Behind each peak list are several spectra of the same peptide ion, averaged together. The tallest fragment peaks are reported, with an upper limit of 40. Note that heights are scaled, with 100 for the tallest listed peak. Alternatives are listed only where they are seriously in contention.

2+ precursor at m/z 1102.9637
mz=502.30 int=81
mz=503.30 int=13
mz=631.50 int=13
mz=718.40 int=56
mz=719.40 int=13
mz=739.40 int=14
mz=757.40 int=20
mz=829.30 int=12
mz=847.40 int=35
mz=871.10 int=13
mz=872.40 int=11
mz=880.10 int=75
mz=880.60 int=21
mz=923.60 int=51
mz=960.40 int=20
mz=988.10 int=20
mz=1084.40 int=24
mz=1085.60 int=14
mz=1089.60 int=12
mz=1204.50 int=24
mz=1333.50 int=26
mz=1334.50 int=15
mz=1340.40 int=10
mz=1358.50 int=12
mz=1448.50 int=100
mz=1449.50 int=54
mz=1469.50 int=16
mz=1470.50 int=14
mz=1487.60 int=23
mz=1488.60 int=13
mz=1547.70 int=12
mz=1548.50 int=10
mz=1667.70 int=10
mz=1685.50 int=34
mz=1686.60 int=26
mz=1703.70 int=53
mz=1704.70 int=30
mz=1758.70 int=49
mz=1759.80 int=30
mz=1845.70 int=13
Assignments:
502.30	y4
631.50	y5
718.40	y6
847.40	y7
960.40	y8
1089.60	y9
1204.50	y10
1333.50	y11
1448.50	y12
1547.70	y13
1758.70	y15
880.10	y15(2+)
1845.70	y16
923.60	y16(2+)
988.10	y17(2+)
757.40	b7
872.40	b8
1358.50	b12
1487.60	b13
1703.70	b15
829.30	y7-18
871.10	y15-18(2+)
739.40	b7-18
1340.40	b12-18
1469.50	b13-18
503.30	y4 13C
719.40	y6 13C
1334.50	y11 13C
1449.50	y12 13C
1470.50	b13-18 13C
1488.60	b13 13C
1548.50	y13 13C
1704.70	b15 13C
1759.80	y15 13C
Putative IDs:
  TEESPNVDEDELESEPEEK | almost certain
Modifications: none; Monoisotopic mass: 2203.9128 Da; Bonds covered: 13 of 18

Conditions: organism=Schizosaccharomyces pombe. MS2 fragmentation method: CID. Expect fragment mass errors of up to 0.5 m/z.